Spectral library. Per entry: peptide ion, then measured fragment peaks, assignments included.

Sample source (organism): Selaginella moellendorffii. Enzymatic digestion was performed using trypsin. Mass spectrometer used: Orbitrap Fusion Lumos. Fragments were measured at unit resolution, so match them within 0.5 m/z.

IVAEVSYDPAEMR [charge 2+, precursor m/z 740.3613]
512.5 / 24 = b5
519.8 / 33
520.5 / 43
540.6 / 14
548.6 / 53
561.6 / 14
574.1 / 17
589.8 / 17
598.2 / 22
601.1 / 14
603.4 / 20 = y5
609.8 / 100
610.6 / 29
614.5 / 16
615.5 / 16
633.8 / 18
634.4 / 32 = y11++
683.4 / 38
684.2 / 18
705.7 / 18
715.5 / 20
716.4 / 15
717.4 / 16
718.5 / 40 = y6
719.5 / 16 = y6 isotope
720.4 / 19
721.9 / 14
722.5 / 26
723.2 / 21
724.5 / 13
728.1 / 52
729.2 / 28
730.8 / 66
731.7 / 44
763.6 / 24
764.6 / 24
797.5 / 13
864.7 / 31
865.7 / 26
881.6 / 37 = y7
884.7 / 14
935.7 / 18
936.7 / 20
968.6 / 72 = y8
969.7 / 22 = y8 isotope
1007.8 / 13
1008.8 / 17
1022.8 / 14
1038.7 / 45
1039.7 / 36
1059.8 / 31
1067.7 / 28 = y9
1095.7 / 51
1096.7 / 41
1097.7 / 14
1121.8 / 23
1122.8 / 19
1146.8 / 22
1178.9 / 19
1179.9 / 25
1218.0 / 17
1218.9 / 24
1219.9 / 17
1267.9 / 18 = y11
ID confidence: very high

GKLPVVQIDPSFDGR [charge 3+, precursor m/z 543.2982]
339.8 / 14 = y6++
361.8 / 3
383.4 / 2
397.4 / 3
407.4 / 4
418.6 / 4
437.7 / 4
454.1 / 3
467.2 / 2
476.1 / 20 = b9++
476.9 / 2
494.6 / 3
495.5 / 3 = b5
518.0 / 7
522.6 / 3
524.5 / 3
525.3 / 5
526.2 / 3
528.0 / 2
531.5 / 5
532.3 / 5
533.3 / 2
534.2 / 12
535.0 / 7
537.3 / 3
567.6 / 3
581.4 / 2 = y5
594.5 / 8 = b6
595.6 / 2 = b6 isotope
600.7 / 4
631.5 / 2
632.5 / 2
633.8 / 12
648.3 / 3
651.7 / 2
652.6 / 2
655.7 / 5
656.7 / 4
657.7 / 3
660.5 / 2
665.7 / 3
670.3 / 6
671.1 / 3
676.5 / 100
677.6 / 8
678.5 / 18 = y6
679.4 / 8 = y6 isotope
680.4 / 2
700.2 / 17
701.2 / 3
703.6 / 4
721.8 / 2
722.7 / 5 = b7
723.7 / 2 = b7 isotope
730.6 / 3
774.7 / 4
775.7 / 3
793.5 / 5 = y7
794.6 / 3 = y7 isotope
835.8 / 3
861.7 / 3
906.7 / 3 = y8
950.8 / 7
951.8 / 5
ID confidence: very high

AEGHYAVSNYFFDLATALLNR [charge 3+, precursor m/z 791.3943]
402.4 / 21 = y3
515.5 / 41 = y4
531.0 / 17
541.5 / 46
542.5 / 22
586.5 / 32 = y5
687.6 / 42 = y6
688.5 / 23 = y6 isotope
700.7 / 23
733.9 / 16
734.8 / 17
740.7 / 20
742.8 / 100
743.6 / 27
751.7 / 40 = b13++
757.0 / 24
758.6 / 41 = y7
759.8 / 25 = y7 isotope
769.1 / 36
770.2 / 16
772.7 / 22
773.5 / 31
774.4 / 28
776.2 / 35
777.3 / 27
779.9 / 32 = y13++
780.8 / 16
781.9 / 69
782.7 / 27
808.1 / 17 = b14++
824.0 / 29
824.8 / 93
825.8 / 17
842.6 / 78
843.5 / 31
844.3 / 26
870.1 / 29
874.7 / 80
875.7 / 19
885.4 / 31
892.4 / 100
893.1 / 41
894.3 / 45 = b16++
920.8 / 96
921.8 / 19
929.8 / 56 = b17++
938.3 / 45
939.0 / 19
955.0 / 17
958.0 / 18
960.1 / 21
977.1 / 17 = b18-H2O++
977.8 / 24
986.6 / 91
1009.3 / 38
1022.8 / 21
1023.8 / 19
1033.9 / 17
1043.0 / 72 = b19++
1046.8 / 38
1047.7 / 19
1050.0 / 18
1098.9 / 17
1099.9 / 25 = b20++
ID confidence: very high